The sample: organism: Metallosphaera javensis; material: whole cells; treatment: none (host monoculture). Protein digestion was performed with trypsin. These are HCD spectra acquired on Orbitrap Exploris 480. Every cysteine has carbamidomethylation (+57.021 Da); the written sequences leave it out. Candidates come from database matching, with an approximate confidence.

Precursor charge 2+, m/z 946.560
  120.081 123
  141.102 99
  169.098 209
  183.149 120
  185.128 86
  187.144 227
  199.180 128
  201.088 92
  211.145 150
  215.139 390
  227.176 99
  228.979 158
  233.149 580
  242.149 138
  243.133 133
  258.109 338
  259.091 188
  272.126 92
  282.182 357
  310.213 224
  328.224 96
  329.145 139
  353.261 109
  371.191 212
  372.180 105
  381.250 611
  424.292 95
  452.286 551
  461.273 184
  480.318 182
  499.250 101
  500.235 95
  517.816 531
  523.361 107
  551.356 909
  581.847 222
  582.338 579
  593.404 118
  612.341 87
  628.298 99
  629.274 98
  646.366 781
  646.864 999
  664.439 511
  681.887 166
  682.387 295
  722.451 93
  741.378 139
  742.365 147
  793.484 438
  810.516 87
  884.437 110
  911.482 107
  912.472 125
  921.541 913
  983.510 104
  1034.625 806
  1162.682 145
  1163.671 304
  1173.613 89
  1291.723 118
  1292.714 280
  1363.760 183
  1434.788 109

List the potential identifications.
APIVAVLEQLQEAALITI
Probability: 98%
Competing matches: none in contention

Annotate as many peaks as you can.
141.102 a(2)
169.098 b(2)
183.149 int PI-CO
185.128 int AL
199.180 int LI-CO
201.088 int EA
211.145 int PI
215.139 y(2)-H2O
227.176 int LI
233.149 y(2)
242.149 int QL
243.133 int LE
258.109 int EQ
272.126 int EAA
282.182 b(3)
310.213 int PIV
328.224 y(3)-H2O
329.145 int QEA
371.191 int LEQ
381.250 b(4)
424.292 a(5)
452.286 b(5)
480.318 int PIVAV
499.250 int EQLQ
523.361 a(6)
551.356 b(6)
593.404 int PIVAVL
664.439 b(7)
793.484 b(8)
921.541 b(9)
1034.625 b(10)
1162.682 b(11)
1291.723 b(12)

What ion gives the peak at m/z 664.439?
The ion observed at m/z 664.439 is b(7). It represents the first 7 residues (APIVAVL), charge 1+.

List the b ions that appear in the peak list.
b2, b3, b4, b5, b6, b7, b8, b9, b10, b11 and b12.

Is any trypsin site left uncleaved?
None.